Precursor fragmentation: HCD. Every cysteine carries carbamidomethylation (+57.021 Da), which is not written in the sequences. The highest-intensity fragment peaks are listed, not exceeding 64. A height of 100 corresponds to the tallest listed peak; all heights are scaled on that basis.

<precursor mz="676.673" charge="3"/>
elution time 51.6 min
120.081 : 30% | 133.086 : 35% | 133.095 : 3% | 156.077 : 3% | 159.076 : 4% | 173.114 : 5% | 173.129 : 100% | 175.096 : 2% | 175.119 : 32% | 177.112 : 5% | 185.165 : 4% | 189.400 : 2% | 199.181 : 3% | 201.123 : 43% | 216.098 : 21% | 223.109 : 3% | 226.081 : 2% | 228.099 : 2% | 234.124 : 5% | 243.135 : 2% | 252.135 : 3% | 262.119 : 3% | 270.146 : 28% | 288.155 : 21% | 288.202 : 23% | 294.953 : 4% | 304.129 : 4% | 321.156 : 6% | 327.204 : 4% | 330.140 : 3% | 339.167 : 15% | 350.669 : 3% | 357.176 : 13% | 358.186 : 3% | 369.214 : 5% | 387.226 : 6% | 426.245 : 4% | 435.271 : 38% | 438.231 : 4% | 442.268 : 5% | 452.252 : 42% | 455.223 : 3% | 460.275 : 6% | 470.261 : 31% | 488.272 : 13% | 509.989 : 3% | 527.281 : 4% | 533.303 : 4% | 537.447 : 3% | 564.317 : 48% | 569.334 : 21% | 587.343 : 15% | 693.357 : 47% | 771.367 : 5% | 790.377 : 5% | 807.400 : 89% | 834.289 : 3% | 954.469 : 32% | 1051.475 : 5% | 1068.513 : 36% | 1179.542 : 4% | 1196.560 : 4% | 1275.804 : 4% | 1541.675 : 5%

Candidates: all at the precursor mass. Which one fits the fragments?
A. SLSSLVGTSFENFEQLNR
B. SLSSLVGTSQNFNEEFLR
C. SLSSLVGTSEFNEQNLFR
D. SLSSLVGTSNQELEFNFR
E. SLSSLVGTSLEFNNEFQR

Answer B: SLSSLVGTSQNFNEEFLR. b and y ions with a match: 6 for A, 13 for B, 7 for C, 7 for D and 6 for E.

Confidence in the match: 99%
Fragment assignments: 120.081 = Imm-F; 159.076 = internal GT; 173.129 = a2+; 175.119 = y1+; 201.123 = b2+; 216.098 = internal SQ; 234.124 = internal NF-CO; 262.119 = internal NF; 270.146 = b3-H2O+; 288.155 = b3+; 288.202 = y2+; 330.140 = internal SQN; 357.176 = b4-H2O+; 387.226 = internal SSLV; 435.271 = y3+; 460.275 = a5+; 470.261 = b5-H2O+; 488.272 = b5+; 564.317 = y4+; 569.334 = b6-H2O+; 587.343 = b6+; 693.357 = y5+; 790.377 = y6-NH3+; 807.400 = y6+; 954.469 = y7+; 1051.475 = y8-NH3+; 1068.513 = y8+; 1179.542 = y9-NH3+; 1196.560 = y9+